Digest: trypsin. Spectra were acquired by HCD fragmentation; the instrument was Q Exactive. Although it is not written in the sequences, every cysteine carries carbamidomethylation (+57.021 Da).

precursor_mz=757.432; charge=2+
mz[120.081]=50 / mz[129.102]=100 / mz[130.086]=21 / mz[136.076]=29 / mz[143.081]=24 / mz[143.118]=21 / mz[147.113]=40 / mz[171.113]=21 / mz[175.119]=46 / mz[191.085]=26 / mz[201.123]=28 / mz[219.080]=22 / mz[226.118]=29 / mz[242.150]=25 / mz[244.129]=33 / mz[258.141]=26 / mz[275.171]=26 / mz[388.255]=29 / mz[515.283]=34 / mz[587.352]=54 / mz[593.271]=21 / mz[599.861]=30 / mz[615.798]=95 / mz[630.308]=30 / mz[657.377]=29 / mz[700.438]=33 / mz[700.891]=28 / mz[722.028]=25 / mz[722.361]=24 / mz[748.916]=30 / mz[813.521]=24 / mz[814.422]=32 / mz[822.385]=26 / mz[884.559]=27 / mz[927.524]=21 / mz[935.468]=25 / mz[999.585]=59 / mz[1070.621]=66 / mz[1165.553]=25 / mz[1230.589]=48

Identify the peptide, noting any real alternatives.
* LSDKADALIAQLQK (0.99)

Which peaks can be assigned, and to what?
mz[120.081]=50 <n/a> / mz[129.102]=100 <y1-H2O> / mz[130.086]=21 <y1-NH3> / mz[136.076]=29 <n/a> / mz[143.081]=24 <n/a> / mz[143.118]=21 <n/a> / mz[147.113]=40 <y1> / mz[171.113]=21 <n/a> / mz[175.119]=46 <n/a> / mz[191.085]=26 <n/a> / mz[201.123]=28 <b2> / mz[219.080]=22 <n/a> / mz[226.118]=29 <n/a> / mz[242.150]=25 <int(QL)> / mz[244.129]=33 <int(DK)> / mz[258.141]=26 <n/a> / mz[275.171]=26 <y2> / mz[388.255]=29 <y3> / mz[515.283]=34 <b5> / mz[587.352]=54 <y5> / mz[593.271]=21 <n/a> / mz[599.861]=30 <y11++> / mz[615.798]=95 <n/a> / mz[630.308]=30 <b6> / mz[657.377]=29 <y12++> / mz[700.438]=33 <y6> / mz[700.891]=28 <y13++> / mz[722.028]=25 <n/a> / mz[722.361]=24 <n/a> / mz[748.916]=30 <precursor-NH3++> / mz[813.521]=24 <y7> / mz[814.422]=32 <b8> / mz[822.385]=26 <n/a> / mz[884.559]=27 <y8> / mz[927.524]=21 <b9> / mz[935.468]=25 <n/a> / mz[999.585]=59 <y9> / mz[1070.621]=66 <y10> / mz[1165.553]=25 <n/a> / mz[1230.589]=48 <n/a>

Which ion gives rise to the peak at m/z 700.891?
That's y13++ at m/z 700.891, in other words the last 13 residues (SDKADALIAQLQK), charge 2+.

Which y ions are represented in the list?
y1, y2, y3, y5, y6, y7, y8, y9, y10, y11, y12 and y13.

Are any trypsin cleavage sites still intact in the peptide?
1, C-terminal to K4.